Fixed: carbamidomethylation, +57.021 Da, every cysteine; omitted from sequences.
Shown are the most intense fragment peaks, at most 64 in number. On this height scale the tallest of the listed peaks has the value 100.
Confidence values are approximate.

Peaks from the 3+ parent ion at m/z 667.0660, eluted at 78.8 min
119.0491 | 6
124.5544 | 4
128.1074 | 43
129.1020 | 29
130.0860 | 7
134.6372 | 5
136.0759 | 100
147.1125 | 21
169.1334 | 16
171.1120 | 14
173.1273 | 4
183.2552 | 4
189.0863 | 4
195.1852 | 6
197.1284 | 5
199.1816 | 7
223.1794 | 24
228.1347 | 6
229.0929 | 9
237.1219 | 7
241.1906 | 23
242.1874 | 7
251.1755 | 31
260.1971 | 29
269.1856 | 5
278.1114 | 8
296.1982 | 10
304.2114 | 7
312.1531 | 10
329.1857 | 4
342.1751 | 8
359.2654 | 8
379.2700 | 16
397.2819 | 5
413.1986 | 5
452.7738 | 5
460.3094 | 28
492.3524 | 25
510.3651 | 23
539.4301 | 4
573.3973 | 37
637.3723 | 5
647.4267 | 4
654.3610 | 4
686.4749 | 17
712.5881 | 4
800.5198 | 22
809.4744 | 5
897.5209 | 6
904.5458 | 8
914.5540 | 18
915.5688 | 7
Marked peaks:
ion	m/z
y1	147.1125
y2	260.1971
y3	359.2654
y4	460.3094
y5	573.3973
y6	686.4749
y7	800.5198
y8	914.5540
b2	269.1856
b3	397.2819
b4	510.3651
b5++	304.2114
y1-H2O	129.1020
y1-NH3	130.0860
y2-H2O	242.1874
b2-H2O	251.1755
b3-H2O	379.2700
b4-H2O	492.3524
b8-H2O	904.5458
b8-H2O++	452.7738
a1	128.1074
a2	241.1906
internal PV-CO	169.1334
internal PV	197.1284
internal NI	228.1347
internal NN	229.0929
internal YN	278.1114
internal PVD	312.1531
internal NNI	342.1751
Imm-Y	136.0759
Peptide: (ac)-LLKIPVDTYNNILTVLK, strong, 85%
Modifications: acetylation on the N-terminus
Calculated monoisotopic mass: 1998.1765 Da
Mass error: -0.2 ppm
Intensity explained: 80%
Protein match: Vacuolar protein sorting-associated protein 35 (VPS35, Q96QK1)
Protein positions: 401-417
Observed mass: 1998.176 Da
Residues whose order the peaks leave open: L1-L2, V6-Y9

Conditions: The sample material stems from Homo sapiens. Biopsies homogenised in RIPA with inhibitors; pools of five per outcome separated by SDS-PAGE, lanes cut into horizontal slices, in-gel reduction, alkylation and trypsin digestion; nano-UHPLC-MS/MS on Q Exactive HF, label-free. The sample: run type: fraction series; material: kidney cortex biopsy, pooled; fraction: gel slice 09. Peptides were generated by digestion with trypsin. Mass spectrometer used: Q Exactive HF.